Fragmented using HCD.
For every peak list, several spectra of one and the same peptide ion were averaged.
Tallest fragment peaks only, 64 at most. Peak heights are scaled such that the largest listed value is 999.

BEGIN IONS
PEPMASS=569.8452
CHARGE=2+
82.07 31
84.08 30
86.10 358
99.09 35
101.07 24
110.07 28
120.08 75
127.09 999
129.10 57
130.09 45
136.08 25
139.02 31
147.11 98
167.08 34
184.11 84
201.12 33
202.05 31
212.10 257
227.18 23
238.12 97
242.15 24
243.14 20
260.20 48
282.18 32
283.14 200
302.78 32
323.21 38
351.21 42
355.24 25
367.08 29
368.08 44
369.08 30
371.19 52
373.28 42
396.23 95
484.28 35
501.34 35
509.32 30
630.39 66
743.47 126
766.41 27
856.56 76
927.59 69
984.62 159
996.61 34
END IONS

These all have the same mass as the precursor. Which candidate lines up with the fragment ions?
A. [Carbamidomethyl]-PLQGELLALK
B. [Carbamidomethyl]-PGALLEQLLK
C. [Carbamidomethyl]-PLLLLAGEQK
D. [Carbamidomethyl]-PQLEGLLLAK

The answer is B. How many b and y ions does each candidate match? 5 for A, 14 for B, 2 for C and 6 for D.

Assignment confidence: 99%
Peaks accounted for: 127.09 [a1] | 86.10 [Imm-L/I] | 212.10 [b2] | 283.14 [b3] | 984.62 [y9] | 743.47 [y6] | 147.11 [y1] | 396.23 [b4] | 184.11 [a2] | 856.56 [y7] | 927.59 [y8] | 630.39 [y5] | 129.10 [y1-H2O] | 371.19 [int(LEQ)] | 260.20 [y2] | 130.09 [y1-NH3] | 373.28 [y3] | 484.28 [int(LLEQ)] | 501.34 [y4] | 509.32 [b5] | 84.08 [Imm-K-NH3] | 766.41 [b7] | 355.24 [int(QLL)] | 101.07 [Imm-Q] | 242.15 [int(QL)] | 227.18 [int(LL)] | 243.14 [int(LE)]